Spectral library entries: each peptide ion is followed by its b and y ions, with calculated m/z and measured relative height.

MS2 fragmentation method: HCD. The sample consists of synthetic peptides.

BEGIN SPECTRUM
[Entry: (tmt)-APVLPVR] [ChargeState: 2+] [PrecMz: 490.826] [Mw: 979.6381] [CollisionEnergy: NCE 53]
m/e & abundance & Ion \\
301.21 & 1000 & b1+ \\
175.12 & 820 & y1+ \\
497.33 & 710 & b3+ \\
398.26 & 370 & b2+ \\
371.24 & 280 & y3+ \\
610.41 & 160 & b4+ \\
484.32 & 90 & y4+ \\
680.45 & 80 & y6+ \\
583.39 & 50 & y5+ \\
274.19 & 40 & y2+ \\
END SPECTRUM

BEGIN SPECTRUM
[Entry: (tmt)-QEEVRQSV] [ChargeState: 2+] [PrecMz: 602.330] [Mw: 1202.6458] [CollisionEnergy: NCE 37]
m/e & abundance & Ion \\
616.31 & 1000 & b3+ \\
436.25 & 500 & b5++ \\
487.27 & 410 & b2+ \\
715.38 & 410 & b4+ \\
358.23 & 270 & b1+ \\
717.39 & 190 & y6+ \\
846.43 & 190 & y7+ \\
205.12 & 180 & y2+ \\
489.28 & 150 & y4+ \\
543.79 & 150 & b7++ \\
500.27 & 140 & b6++ \\
118.09 & 70 & y1+ \\
871.48 & 70 & b5+ \\
333.18 & 40 & y3+ \\
END SPECTRUM

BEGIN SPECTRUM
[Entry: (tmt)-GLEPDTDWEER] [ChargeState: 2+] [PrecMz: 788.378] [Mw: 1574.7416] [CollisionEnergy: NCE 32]
m/e & abundance & Ion \\
619.28 & 1000 & y4+ \\
957.47 & 880 & b7+ \\
529.32 & 720 & b3+ \\
741.40 & 550 & b5+ \\
835.36 & 550 & y6+ \\
1047.44 & 460 & y8+ \\
304.16 & 450 & y2+ \\
175.12 & 340 & y1+ \\
1272.59 & 210 & b9+ \\
400.28 & 200 & b2+ \\
1401.64 & 150 & b10+ \\
287.19 & 120 & b1+ \\
1143.55 & 110 & b8+ \\
1176.48 & 80 & y9+ \\
842.45 & 50 & b6+ \\
1289.56 & 50 & y10+ \\
433.20 & 30 & y3+ \\
734.31 & 30 & y5+ \\
626.37 & 20 & b4+ \\
950.39 & 20 & y7+ \\
END SPECTRUM

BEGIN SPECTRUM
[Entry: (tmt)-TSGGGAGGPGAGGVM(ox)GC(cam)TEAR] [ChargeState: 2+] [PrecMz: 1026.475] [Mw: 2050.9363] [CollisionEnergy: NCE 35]
m/e & abundance & Ion \\
774.39 & 1000 & b8+ \\
246.16 & 820 & y2+ \\
331.22 & 710 & b1+ \\
660.35 & 680 & b6+ \\
717.37 & 650 & b7+ \\
999.51 & 630 & b11+ \\
1212.62 & 560 & b14+ \\
175.12 & 540 & y1+ \\
418.25 & 440 & b2+ \\
589.31 & 430 & b5+ \\
693.30 & 420 & y6+ \\
1113.55 & 420 & b13+ \\
1056.53 & 360 & b12+ \\
532.29 & 350 & b4+ \\
928.47 & 330 & b10+ \\
475.27 & 240 & b3+ \\
375.20 & 210 & y3+ \\
1053.45 & 160 & y10+ \\
1392.60 & 150 & y15+ \\
476.25 & 140 & y4+ \\
1278.56 & 100 & y13+ \\
636.28 & 80 & y5+ \\
1335.58 & 80 & y14+ \\
END SPECTRUM

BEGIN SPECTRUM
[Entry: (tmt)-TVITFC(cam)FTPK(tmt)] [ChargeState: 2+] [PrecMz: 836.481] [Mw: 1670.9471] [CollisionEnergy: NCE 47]
m/e & abundance & Ion \\
331.22 & 1000 & b1+ \\
430.29 & 700 & b2+ \\
473.33 & 580 & y2+ \\
376.28 & 290 & y1+ \\
543.37 & 280 & b3+ \\
644.42 & 180 & b4+ \\
574.38 & 40 & y3+ \\
791.49 & 40 & b5+ \\
951.52 & 20 & b6+ \\
721.44 & 10 & y4+ \\
END SPECTRUM

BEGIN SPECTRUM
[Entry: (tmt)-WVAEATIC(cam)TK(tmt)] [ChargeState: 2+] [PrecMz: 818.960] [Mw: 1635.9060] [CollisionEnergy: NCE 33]
m/e & abundance & Ion \\
416.25 & 1000 & b1+ \\
515.32 & 650 & b2+ \\
637.35 & 600 & y3+ \\
715.40 & 540 & b4+ \\
1122.60 & 460 & y8+ \\
922.52 & 410 & y6+ \\
376.28 & 400 & y1+ \\
786.43 & 400 & b5+ \\
586.36 & 390 & b3+ \\
851.49 & 370 & y5+ \\
1221.67 & 330 & y9+ \\
887.48 & 310 & b6+ \\
750.44 & 280 & y4+ \\
477.32 & 250 & y2+ \\
1051.57 & 220 & y7+ \\
1000.57 & 130 & b7+ \\
1160.60 & 70 & b8+ \\
END SPECTRUM

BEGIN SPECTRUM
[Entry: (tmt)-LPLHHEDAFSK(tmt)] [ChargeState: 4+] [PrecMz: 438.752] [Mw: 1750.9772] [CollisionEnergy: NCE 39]
m/e & abundance & Ion \\
463.31 & 1000 & y2+ \\
536.29 & 920 & b7++ \\
376.28 & 580 & y1+ \\
343.25 & 470 & b1+ \\
690.45 & 400 & b4+ \\
553.39 & 280 & b3+ \\
414.26 & 200 & b5++ \\
478.78 & 200 & b6++ \\
357.86 & 150 & b7+++ \\
571.81 & 150 & b8++ \\
440.31 & 70 & b2+ \\
345.73 & 60 & b4++ \\
610.38 & 50 & y3+ \\
232.16 & 40 & y2++ \\
319.52 & 10 & b6+++ \\
END SPECTRUM

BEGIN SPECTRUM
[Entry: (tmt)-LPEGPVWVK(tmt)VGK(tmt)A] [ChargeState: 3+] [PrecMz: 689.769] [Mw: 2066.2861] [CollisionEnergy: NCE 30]
m/e & abundance & Ion \\
863.03 & 1000 & y12++ \\
343.25 & 840 & b1+ \\
749.98 & 190 & y10++ \\
623.41 & 150 & y7++ \\
504.33 & 140 & y3+ \\
732.95 & 140 & b9++ \\
603.40 & 120 & y4+ \\
569.35 & 100 & b3+ \\
480.83 & 90 & y5++ \\
626.37 & 80 & b4+ \\
822.49 & 80 & b6+ \\
530.37 & 70 & y6++ \\
721.47 & 70 & y9++ \\
782.49 & 70 & b10++ \\
960.66 & 60 & y5+ \\
814.50 & 30 & y11++ \\
1008.57 & 30 & b7+ \\
1059.73 & 30 & y6+ \\
447.31 & 20 & y2+ \\
END SPECTRUM

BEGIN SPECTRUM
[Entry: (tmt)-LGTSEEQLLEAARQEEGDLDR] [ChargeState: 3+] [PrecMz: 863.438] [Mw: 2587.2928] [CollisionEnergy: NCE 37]
m/e & abundance & Ion \\
175.12 & 1000 & y1+ \\
403.23 & 650 & y3+ \\
974.50 & 410 & b7+ \\
717.40 & 360 & b5+ \\
846.44 & 320 & b6+ \\
343.25 & 210 & b1+ \\
575.28 & 190 & y5+ \\
1093.54 & 180 & b18++ \\
1087.58 & 170 & b8+ \\
588.36 & 150 & b4+ \\
501.32 & 130 & b3+ \\
630.30 & 130 & y11++ \\
704.32 & 120 & y6+ \\
1207.60 & 120 & b20++ \\
400.28 & 100 & b2+ \\
961.42 & 100 & y8+ \\
1123.53 & 90 & y20++ \\
290.15 & 60 & y2+ \\
833.36 & 60 & y7+ \\
1044.50 & 50 & y18++ \\
871.94 & 40 & y15++ \\
936.46 & 40 & y16++ \\
518.26 & 30 & y4+ \\
943.00 & 30 & b15++ \\
1007.52 & 30 & b16++ \\
751.37 & 20 & y13++ \\
807.91 & 20 & y14++ \\
1000.98 & 20 & y17++ \\
1095.02 & 20 & y19++ \\
1400.75 & 20 & b11+ \\
1471.78 & 20 & b12+ \\
559.27 & 10 & y9++ \\
694.82 & 10 & y12++ \\
1036.03 & 10 & b17++ \\
END SPECTRUM

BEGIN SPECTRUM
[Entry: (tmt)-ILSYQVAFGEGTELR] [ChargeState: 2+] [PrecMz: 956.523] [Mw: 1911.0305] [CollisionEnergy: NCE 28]
m/e & abundance & Ion \\
343.25 & 1000 & b1+ \\
456.34 & 630 & b2+ \\
288.20 & 590 & y2+ \\
933.56 & 470 & b6+ \\
575.31 & 460 & y5+ \\
175.12 & 380 & y1+ \\
543.37 & 380 & b3+ \\
834.49 & 360 & b5+ \\
979.48 & 350 & y9+ \\
1004.60 & 290 & b7+ \\
706.43 & 200 & b4+ \\
761.38 & 190 & y7+ \\
908.45 & 190 & y8+ \\
1456.71 & 170 & y13+ \\
1569.79 & 170 & y14+ \\
1151.67 & 150 & b8+ \\
1078.55 & 110 & y10+ \\
1337.73 & 70 & b10+ \\
END SPECTRUM

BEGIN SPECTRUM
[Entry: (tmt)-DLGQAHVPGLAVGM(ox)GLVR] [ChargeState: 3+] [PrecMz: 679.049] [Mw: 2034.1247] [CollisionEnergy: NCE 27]
m/e & abundance & Ion \\
426.23 & 1000 & b6++ \\
475.77 & 600 & b7++ \\
1085.61 & 180 & y11+ \\
543.31 & 150 & y11++ \\
714.40 & 70 & b5+ \\
950.53 & 40 & b7+ \\
851.46 & 30 & b6+ \\
592.84 & 20 & y12++ \\
609.35 & 20 & b10++ \\
644.86 & 20 & b11++ \\
648.35 & 20 & y6+ \\
552.80 & 10 & b9++ \\
643.36 & 10 & b4+ \\
747.42 & 10 & y7+ \\
818.46 & 10 & y8+ \\
END SPECTRUM

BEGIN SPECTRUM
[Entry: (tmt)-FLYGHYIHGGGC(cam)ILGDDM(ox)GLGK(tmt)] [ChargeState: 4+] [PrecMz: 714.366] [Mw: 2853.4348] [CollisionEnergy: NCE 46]
m/e & abundance & Ion \\
433.30 & 1000 & y2+ \\
424.24 & 360 & b5++ \\
710.41 & 320 & b4+ \\
603.40 & 240 & y4+ \\
847.47 & 220 & b5+ \\
376.28 & 200 & y1+ \\
505.77 & 200 & b6++ \\
490.32 & 190 & b2+ \\
377.24 & 180 & b1+ \\
1010.53 & 140 & b6+ \\
653.39 & 130 & b3+ \\
546.38 & 120 & y3+ \\
562.31 & 80 & b7++ \\
716.37 & 80 & b11++ \\
1123.61 & 70 & b7+ \\
630.84 & 60 & b8++ \\
796.39 & 50 & b12++ \\
687.86 & 40 & b10++ \\
458.91 & 30 & b10+++ \\
659.35 & 30 & b9++ \\
477.92 & 20 & b11+++ \\
420.90 & 10 & b8+++ \\
END SPECTRUM

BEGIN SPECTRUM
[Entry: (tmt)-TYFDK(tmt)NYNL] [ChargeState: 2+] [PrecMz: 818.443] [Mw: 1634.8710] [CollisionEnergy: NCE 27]
m/e & abundance & Ion \\
752.90 & 1000 & b8++ \\
756.38 & 850 & b4+ \\
880.51 & 690 & y5+ \\
695.87 & 640 & b7++ \\
331.22 & 330 & b1+ \\
614.34 & 280 & b6++ \\
494.28 & 160 & b2+ \\
557.32 & 120 & b5++ \\
1305.67 & 120 & y8+ \\
641.35 & 110 & b3+ \\
1142.60 & 110 & y7+ \\
995.54 & 80 & y6+ \\
246.14 & 30 & y2+ \\
409.21 & 20 & y3+ \\
END SPECTRUM